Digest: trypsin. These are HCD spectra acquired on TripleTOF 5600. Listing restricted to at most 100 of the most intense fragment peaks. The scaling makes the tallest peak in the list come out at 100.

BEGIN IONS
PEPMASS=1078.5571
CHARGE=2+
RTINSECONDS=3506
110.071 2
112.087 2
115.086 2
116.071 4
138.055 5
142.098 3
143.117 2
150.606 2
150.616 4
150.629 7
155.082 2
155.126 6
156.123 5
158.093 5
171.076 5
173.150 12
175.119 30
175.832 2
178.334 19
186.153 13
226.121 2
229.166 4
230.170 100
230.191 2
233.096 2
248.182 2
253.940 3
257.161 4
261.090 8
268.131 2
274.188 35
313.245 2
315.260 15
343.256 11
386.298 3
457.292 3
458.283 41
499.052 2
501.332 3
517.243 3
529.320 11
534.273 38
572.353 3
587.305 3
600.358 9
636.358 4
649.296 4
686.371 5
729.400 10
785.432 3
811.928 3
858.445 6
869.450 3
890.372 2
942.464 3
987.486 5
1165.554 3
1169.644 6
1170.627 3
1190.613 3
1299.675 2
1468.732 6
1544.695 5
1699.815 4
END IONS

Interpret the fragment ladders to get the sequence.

The 2+ precursor at m/z 1078.5571 corresponds to a neutral mass of 2155.100 Da.

The y series goes from the C-terminus, and its starting value is water plus a proton (19.018):
y1 175.119: +156.101 = R
y2 274.188: +99.069 = V
y4 534.273: +260.085 = maybe E + M; order not shown
y5 649.296: +115.023 = D
MH+ minus the last y ion: 1506.81 = a gap (residues unknown)

The b series goes from the N-terminus, and its starting value is a proton (1.007):
b1 343.256: +342.249 = L/I with the terminal +229.16
b2 458.283: +115.027 = D
b3 529.320: +71.037 = A
b4 600.358: +71.038 = A
b5 729.400: +129.042 = E
b6 858.445: +129.045 = E
b7 987.486: +129.041 = E

Across the two ladders, b 987.486 to the complement of y 649.296: 520.33 = maybe K(+229.16) + Y; order not shown

These steps get as far as [TMT6plex]-LDAAEEE<520.33>D<260.085>VR, leaving the gaps open. Any L could be I.

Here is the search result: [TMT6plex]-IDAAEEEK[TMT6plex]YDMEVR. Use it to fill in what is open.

K[TMT6plex]Y accounts for the 520.33 gap (calc. 520.321).
ME accounts for the 260.085 gap (calc. 260.083).
Total: 2155.087 Da calculated, 2155.100 Da from the precursor.

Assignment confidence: very high, 99%
Marked peaks: 112.087 (immonium R-NH3), 158.093 (y(1)-NH3), 175.119 (y(1)), 230.170 (whole tag), 233.096 (int(ME-CO)), 257.161 (y(2)-NH3), 261.090 (int(ME)), 274.188 (y(2)), 315.260 (a(1)), 343.256 (b(1)), 458.283 (b(2)), 517.243 (y(4)-NH3), 529.320 (b(3)), 534.273 (y(4)), 600.358 (b(4)), 636.358 (int(K[TMT6plex]YD)), 649.296 (y(5)), 729.400 (b(5)), 811.928 (b(10)²⁺), 858.445 (b(6)), 987.486 (b(7))